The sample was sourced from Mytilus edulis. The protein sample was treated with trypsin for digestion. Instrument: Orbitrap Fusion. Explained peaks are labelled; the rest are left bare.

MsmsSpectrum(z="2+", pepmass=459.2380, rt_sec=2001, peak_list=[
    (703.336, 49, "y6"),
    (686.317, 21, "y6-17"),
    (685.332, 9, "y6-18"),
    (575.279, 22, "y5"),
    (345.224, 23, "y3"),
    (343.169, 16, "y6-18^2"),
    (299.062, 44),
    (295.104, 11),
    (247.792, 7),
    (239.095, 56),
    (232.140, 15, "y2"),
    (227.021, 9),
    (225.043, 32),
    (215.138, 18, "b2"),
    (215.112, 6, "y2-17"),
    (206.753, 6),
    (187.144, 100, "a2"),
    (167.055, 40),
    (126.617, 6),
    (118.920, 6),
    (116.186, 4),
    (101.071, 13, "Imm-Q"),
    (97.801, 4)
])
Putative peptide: TLQDDIGR
P(correct): 95%
Other candidates: nothing close
Modifications: none
Molecular formula: C37H64N12O15
Monoisotopic mass: 916.4614 Da
Precursor mass error: +0.0 ppm
Bond coverage: 4 of 7
Order not shown by the fragments: T1-L2, G7-R8